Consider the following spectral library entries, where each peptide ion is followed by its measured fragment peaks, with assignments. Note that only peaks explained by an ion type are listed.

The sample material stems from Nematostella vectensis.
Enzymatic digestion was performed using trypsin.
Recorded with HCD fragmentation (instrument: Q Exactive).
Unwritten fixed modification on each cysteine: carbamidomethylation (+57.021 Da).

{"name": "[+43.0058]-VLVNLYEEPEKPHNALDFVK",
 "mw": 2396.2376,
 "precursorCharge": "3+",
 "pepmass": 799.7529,
 "mz": [185.165,200.139,213.160,214.119,227.102,228.135,228.170,246.181,256.165,293.114,327.203,327.239,355.196,355.234,391.198,393.250,422.156,440.284,469.278,508.274,520.237,582.359,649.339,697.874,753.390,762.395,762.897,806.430,817.911,818.410,826.911,908.447,943.491,955.981,964.988,1013.503,1022.013,1022.513,1040.553,1063.037,1071.548,1119.568,1128.094,1168.643,1394.747],
 "i": [21,12,22,15,10,10,7,5,100,9,27,5,19,21,9,16,7,5,14,6,4,13,12,30,16,8,9,8,8,8,16,51,6,5,16,13,40,56,35,5,21,4,10,5,22],
 "assignment": ["int LV-CO","int NL-CO","int LV","int VN","int EP","int NL","a2","y2","b2","int YE","int LVN","a3","int PEK","b3","int NLY","y3","int YEE","int LVNL","b4","y4","int NLYE","b5","y11²⁺","y12²⁺","y13-H2O²⁺","y13²⁺","y13²⁺ isotope","y7","y14-H2O²⁺","y14-NH3²⁺","y14²⁺","y15²⁺","y8","y16-H2O²⁺","y16²⁺","y17-NH3²⁺","y17²⁺","y17²⁺ isotope","y9","y18-NH3²⁺","y18²⁺","y19-NH3²⁺","y19²⁺","y10","y12"]}
Estimated confidence: probable

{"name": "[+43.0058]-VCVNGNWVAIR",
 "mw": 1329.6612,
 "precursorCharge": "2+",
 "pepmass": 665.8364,
 "mz": [115.087,133.043,143.082,159.092,175.119,288.203,303.114,359.240,374.147,402.180,458.307,586.287,644.392,758.422,815.452,912.469,929.494,1011.535,1028.567,1188.586],
 "i": [32,78,14,20,58,14,49,40,8,4,16,4,8,4,41,20,100,8,60,12],
 "assignment": ["a1","Imm-C(cam)","b1","Imm-W","y1","y2","b2","y3","int CVN","b3","y4","y10-NH3²⁺","y5","y6","y7","y8-NH3","y8","y9-NH3","y9","y10"]}
Estimated confidence: probable

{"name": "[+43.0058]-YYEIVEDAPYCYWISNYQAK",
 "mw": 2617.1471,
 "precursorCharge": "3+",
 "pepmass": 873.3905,
 "mz": [200.102,201.123,207.076,213.158,229.117,233.128,261.122,293.112,329.182,344.144,346.209,370.140,415.182,421.152,499.183,509.274,612.265,710.345,823.426,832.377,832.885,1009.503,1592.713,1593.720],
 "i": [10,7,44,7,8,8,7,35,7,8,9,43,7,15,100,9,42,82,61,8,11,38,10,15],
 "assignment": ["int QA","y2-NH3","b1","int IV","int VE","int PY-CO","int PY","int YE","y3-NH3","int VED","y3","b2","int VEDA","int PYC","b3","y4","b4","y6","y7","y13²⁺","y13²⁺ isotope","y8","y12","y12 isotope"]}
Estimated confidence: probable

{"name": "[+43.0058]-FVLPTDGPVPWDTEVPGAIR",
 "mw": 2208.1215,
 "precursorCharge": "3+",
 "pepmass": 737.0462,
 "mz": [159.091,163.087,191.082,290.149,371.156,399.165,403.231,416.265,513.313,567.282,612.383,620.817,629.258,842.473,903.955,957.505,1143.584,1240.637],
 "i": [11,38,96,100,11,11,8,10,87,33,11,19,9,17,10,43,13,74],
 "assignment": ["Imm-W","a1","b1","b2","int PTDG","int PWD","b3","y4","y5","int PTDGPV","y6","y11²⁺","int PWDTE","y8","y17²⁺","y9","y10","y11"]}
Estimated confidence: probable